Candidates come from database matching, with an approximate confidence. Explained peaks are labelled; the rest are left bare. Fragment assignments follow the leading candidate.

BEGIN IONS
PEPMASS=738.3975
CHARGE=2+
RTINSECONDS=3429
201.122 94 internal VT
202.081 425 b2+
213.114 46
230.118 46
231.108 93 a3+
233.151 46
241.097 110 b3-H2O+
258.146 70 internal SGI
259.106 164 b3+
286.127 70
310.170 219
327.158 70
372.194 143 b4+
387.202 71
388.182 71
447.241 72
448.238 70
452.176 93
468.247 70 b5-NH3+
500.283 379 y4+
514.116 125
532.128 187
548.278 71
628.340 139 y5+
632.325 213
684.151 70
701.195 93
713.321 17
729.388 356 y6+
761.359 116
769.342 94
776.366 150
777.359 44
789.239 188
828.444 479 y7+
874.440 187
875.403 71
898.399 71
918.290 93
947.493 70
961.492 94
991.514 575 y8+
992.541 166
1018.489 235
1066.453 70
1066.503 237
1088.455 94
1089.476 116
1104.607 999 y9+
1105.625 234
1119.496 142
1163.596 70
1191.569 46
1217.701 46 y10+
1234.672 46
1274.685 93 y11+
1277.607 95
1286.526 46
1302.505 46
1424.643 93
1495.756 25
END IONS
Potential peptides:
#1 NSGILYVTQPLDR, confident, 99%
Modifications: none; Elemental formula: C65H106N18O21; Error: +1.7 ppm; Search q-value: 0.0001; Observed mass: 1474.780 Da; Order not fixed by the main ion series: N1-S2, P10-R13

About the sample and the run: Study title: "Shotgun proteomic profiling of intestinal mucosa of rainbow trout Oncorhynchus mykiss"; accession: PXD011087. The sample material stems from Oncorhynchus mykiss. Conditions of this sample: material: posterior intestinal mucosa; treatment: Yersinia ruckeri biotype 1 (CSF007-82) bath exposure; time: 3 days post exposure; extract: FASP tryptic digest. Protease for the digest: trypsin. Mass spectrometer: TripleTOF 5600.